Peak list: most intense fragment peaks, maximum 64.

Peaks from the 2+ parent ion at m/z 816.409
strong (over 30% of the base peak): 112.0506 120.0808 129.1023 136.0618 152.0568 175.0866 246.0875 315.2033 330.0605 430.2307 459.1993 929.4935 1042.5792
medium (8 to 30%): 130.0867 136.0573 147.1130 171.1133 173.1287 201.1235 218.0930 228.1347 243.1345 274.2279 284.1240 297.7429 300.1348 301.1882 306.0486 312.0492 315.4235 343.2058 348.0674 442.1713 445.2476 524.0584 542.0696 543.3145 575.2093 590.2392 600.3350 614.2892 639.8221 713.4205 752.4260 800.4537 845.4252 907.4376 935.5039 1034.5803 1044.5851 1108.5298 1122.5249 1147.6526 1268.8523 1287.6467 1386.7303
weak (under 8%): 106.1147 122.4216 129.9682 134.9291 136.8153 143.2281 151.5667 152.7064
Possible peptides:
1) [+42.0106]-W[+15.9949]VN[+0.9840]MIESGIIDPAK	0.55
2) [+42.0106]-WVN[+0.9840]M[+15.9949]IESGIIDPAK	0.15
3) [+42.0106]-WVNM[+15.9949]IESGIIDPAK with an M+1 precursor	0.15
Measured neutral mass: 1630.803 Da
Annotated peaks (best match): 129.1023 is y1-H2O, 130.0867 is y1-NH3, 147.1130 is y1, 201.1235 is y2-NH3, 284.1240 is DPA internal, 315.2033 is y3, 430.2307 is y4, 543.3145 is y5, 713.4205 is y7, 800.4537 is y8, 929.4935 is y9, 1042.5792 is y10

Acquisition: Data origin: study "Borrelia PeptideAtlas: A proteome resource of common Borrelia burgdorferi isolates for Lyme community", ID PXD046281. Organism of origin: Borreliella burgdorferi. The sample: run type: fraction series; strain: B31-5A4; extract: total proteome, high pH reversed-phase fractionation; fraction: fraction 1.